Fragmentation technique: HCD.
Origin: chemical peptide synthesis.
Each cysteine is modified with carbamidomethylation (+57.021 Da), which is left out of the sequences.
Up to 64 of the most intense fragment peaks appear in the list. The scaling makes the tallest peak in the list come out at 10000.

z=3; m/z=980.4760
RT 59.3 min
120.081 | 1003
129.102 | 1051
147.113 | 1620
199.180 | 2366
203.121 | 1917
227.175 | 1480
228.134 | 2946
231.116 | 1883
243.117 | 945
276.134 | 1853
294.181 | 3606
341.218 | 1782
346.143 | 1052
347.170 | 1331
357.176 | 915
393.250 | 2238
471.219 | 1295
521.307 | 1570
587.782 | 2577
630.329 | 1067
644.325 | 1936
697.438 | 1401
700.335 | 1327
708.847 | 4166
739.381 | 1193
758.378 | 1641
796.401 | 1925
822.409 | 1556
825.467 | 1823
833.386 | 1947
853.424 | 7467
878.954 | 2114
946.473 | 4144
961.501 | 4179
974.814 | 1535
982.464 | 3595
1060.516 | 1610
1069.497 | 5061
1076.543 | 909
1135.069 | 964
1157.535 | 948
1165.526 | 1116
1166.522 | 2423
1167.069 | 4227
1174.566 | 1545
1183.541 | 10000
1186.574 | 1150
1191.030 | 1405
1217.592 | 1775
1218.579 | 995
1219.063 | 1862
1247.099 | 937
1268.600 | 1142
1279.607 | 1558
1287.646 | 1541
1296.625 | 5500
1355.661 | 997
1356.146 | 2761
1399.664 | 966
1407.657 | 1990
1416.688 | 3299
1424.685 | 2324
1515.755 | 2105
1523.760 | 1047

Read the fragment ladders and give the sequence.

Precursor m/z 980.4760 at 3+ works out to 2938.406 Da neutral mass.

y series, C-terminal residue first, counted from water plus a proton (19.018):
y1 147.113: +128.095 = K
y2 294.181: +147.068 = F
y3 393.250: +99.069 = V
y4 521.307: +128.057 = Q
y6 739.381: +218.074 = a gap that fits A + M(+15.99), or M + S (order open)
y7 796.401: +57.020 = G
y8 853.424: +57.023 = G
y9 982.464: +129.040 = E
y10 1069.497: +87.033 = S
y11 1183.541: +114.044 = N
y12 1296.625: +113.084 = L/I
y13 1424.685: +128.060 = Q
y14 1523.760: +99.075 = V
From: last y ion; to: whole peptide (MH+); difference: 1415.65 = a gap of unknown composition

From a start of one proton (1.007), the b ions read from the N-terminal end:
b2 231.116: +230.109 = a gap that fits E + T, or M + V (order open)
b3 346.143: +115.027 = D
b 833.386: +487.243 = a gap of unknown composition
b 946.473: +113.087 = L/I
b 1060.516: +114.043 = N
b 1174.566: +114.050 = N
b 1287.646: +113.080 = L/I
b 1416.688: +129.042 = E
b 1515.755: +99.067 = V

These singly charged ions give only part of the sequence: [230.109 Da]D[487.243 Da]LNNLEVQLNSEGG[218.074 Da]QVFK. L = Leu or Ile.

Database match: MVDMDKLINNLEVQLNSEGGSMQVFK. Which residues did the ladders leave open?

Gap 230.109 -> MV (230.109)
Gap 487.243 -> MDKL (487.246)
Gap 218.074 -> SM (218.073)
Its calculated mass is 2938.424 Da, and the precursor gives 2938.406.

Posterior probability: 90%
Explained peaks: 120.081 = F immonium; 129.102 = y1-H2O; 147.113 = y1; 199.180 = int. LI-CO; 203.121 = a2; 227.175 = int. LI; 228.134 = int. IN; 231.116 = b2; 294.181 = y2; 341.218 = int. LIN; 346.143 = b3; 357.176 = int. NLE; 393.250 = y3; 471.219 = int. NNLE; 521.307 = y4; 587.782 = b10++; 644.325 = b11++; 700.335 = b12-NH3++; 708.847 = b12++; 739.381 = y6; 758.378 = b13++; 796.401 = y7; 822.409 = b14++; 833.386 = b7; 853.424 = y8; 878.954 = b15++; 946.473 = b8; 974.814 = precursor-NH3+++; 982.464 = y9; 1060.516 = b9; 1069.497 = y10; 1157.535 = b10-NH3; 1165.526 = y11-H2O; 1166.522 = y11-NH3; 1174.566 = b10; 1183.541 = y11; 1279.607 = y12-NH3; 1287.646 = b11; 1296.625 = y12; 1399.664 = b12-NH3; 1407.657 = y13-NH3; 1416.688 = b12; 1424.685 = y13; 1515.755 = b13; 1523.760 = y14